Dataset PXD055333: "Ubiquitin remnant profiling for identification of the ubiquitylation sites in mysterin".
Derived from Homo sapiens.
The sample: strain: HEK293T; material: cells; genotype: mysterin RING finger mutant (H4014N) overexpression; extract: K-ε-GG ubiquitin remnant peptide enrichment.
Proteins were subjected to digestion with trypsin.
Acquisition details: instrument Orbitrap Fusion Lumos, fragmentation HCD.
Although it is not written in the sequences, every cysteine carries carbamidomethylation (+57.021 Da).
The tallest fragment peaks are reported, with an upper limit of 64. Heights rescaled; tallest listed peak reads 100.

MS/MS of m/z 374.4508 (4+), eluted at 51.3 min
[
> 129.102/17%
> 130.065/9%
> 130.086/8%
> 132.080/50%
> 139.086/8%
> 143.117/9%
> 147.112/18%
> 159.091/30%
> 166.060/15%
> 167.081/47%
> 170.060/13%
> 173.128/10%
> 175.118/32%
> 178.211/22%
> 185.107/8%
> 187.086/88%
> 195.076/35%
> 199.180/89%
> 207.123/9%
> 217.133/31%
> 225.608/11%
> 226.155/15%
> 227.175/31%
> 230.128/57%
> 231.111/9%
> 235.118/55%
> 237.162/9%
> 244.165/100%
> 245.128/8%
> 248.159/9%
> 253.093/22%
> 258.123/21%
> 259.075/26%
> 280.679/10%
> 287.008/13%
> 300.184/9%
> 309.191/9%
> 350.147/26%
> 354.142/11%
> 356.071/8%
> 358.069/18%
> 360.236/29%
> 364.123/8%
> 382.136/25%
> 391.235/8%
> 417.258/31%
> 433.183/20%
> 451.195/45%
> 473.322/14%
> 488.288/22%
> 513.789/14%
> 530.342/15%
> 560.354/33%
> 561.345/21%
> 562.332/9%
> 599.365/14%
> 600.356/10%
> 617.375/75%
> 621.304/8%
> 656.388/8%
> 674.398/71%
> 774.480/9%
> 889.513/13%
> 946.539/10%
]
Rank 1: AWPHDTIGSLK(gg)R
Match confidence: 0.99
Calculated mass: 1493.7739 Da
Bonds covered: 6 of 11
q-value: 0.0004
From protein: Transmembrane and ubiquitin-like domain-containing protein 1 (TMUB1, Q9BVT8)
Species: Homo sapiens
Measured neutral mass: 1493.774 Da
Residues the ladder does not order: A1-W2, P3-I7
Labelled peaks: 175.118 y1+ | 417.258 y2+ | 530.342 y3+ | 617.375 y4+ | 309.191 y4++ | 674.398 y5+ | 258.123 b2+ | 599.365 y4-H2O+ | 600.356 y4-NH3+ | 300.184 y4-H2O++ | 656.388 y5-H2O+ | 230.128 a2+ | 350.147 internal PHD | 354.142 internal HDT | 451.195 internal PHDT | 621.304 internal PHDTIG | 159.091 Imm-W